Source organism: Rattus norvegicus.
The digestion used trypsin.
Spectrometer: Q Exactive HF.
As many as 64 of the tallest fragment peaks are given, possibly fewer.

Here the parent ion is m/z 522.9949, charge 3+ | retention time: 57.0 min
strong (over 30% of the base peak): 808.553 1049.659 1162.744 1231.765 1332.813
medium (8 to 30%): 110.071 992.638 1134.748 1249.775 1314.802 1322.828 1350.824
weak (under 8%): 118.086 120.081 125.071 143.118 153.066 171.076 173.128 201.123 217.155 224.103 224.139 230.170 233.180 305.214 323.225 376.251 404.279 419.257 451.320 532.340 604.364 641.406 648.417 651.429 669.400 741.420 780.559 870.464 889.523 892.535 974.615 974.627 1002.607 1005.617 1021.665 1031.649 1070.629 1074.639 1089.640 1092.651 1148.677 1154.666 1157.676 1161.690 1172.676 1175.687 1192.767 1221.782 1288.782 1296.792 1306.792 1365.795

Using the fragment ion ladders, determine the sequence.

Precursor at m/z 522.9949 and 3+, hence neutral mass 1565.963 Da.

b series, N-terminal end first, starting from the mass of a proton (1.007):
b1 376.251: +375.244 = A with the terminal +304.21
b2 808.553: +432.302 = K(+304.21)
b4 992.638: +184.085 = maybe P + S; order not shown
b5 1049.659: +57.021 = G
b6 1162.744: +113.085 = L/I
b7 1249.775: +87.031 = S
b8 1350.824: +101.049 = T
End of the b ladder to MH+ - H2O: 198.14 = perhaps V + V

Sequence with mass gaps: [TMTpro]-AK[TMTpro]<gap 184.085>GLST<gap 198.14>. L = Leu or Ile.

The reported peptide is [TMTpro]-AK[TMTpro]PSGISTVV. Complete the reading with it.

184.085 = PS (calculated 184.085)
198.14 = VV (calculated 198.137)
Calculated mass 1565.964 Da; observed 1565.963 Da.

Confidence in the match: 0.99
Assigned peaks:
118.086 y1
217.155 y2
376.251 b1
808.553 b2
992.638 b4
1049.659 b5
1162.744 b6
1249.775 b7
1350.824 b8
741.420 y8-18
974.627 b4-18
1031.649 b5-18
1231.765 b7-18
1332.813 b8-18
780.559 a2
1021.665 a5
1134.748 a6
1221.782 a7
1322.828 a8
173.128 int(IS-28)
201.123 int(IS)
305.214 intact tag